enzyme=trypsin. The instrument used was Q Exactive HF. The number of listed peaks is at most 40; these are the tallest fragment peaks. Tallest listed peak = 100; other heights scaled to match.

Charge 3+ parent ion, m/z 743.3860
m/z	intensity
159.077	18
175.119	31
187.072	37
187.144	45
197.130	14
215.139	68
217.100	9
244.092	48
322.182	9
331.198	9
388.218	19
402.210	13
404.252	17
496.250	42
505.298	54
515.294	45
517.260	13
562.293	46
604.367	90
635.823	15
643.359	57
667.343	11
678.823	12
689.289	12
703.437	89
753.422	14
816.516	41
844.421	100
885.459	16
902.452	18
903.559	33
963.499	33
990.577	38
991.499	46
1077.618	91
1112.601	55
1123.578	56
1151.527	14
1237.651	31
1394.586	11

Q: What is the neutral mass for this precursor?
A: 2227.136 Da [(m/z − 1.00728) × 3].

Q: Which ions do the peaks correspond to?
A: 159.08 is internal-GT, 187.14 is internal-TL-CO, 197.13 is internal-TL-H2O, 215.14 is internal-TL, 322.18 is b_6++, 402.21 is b_4, 404.25 is y_4, 496.25 is b_9++, 505.30 is y_5, 515.29 is b_5, 604.37 is y_6, 643.36 is b_6, 703.44 is y_7, 816.52 is y_8, 844.42 is b_8, 903.56 is y_9, 963.50 is a_9, 990.58 is y_10, 991.50 is b_9, 1077.62 is y_11, 1151.53 is b_10, 1237.65 is y_12

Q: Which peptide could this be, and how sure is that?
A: RSGTLQSNFC(cam)SSSLVVTGTVK, secure

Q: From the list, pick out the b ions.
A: b4, b5, b6, b8, b9 and b10.

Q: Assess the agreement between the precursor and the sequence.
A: Expected m/z 743.3828; deviation +4.3 ppm.

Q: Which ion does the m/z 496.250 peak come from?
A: The ion at m/z 496.250 is b_9++, corresponding to the first 9 residues (RSGTLQSNF), charge 2+.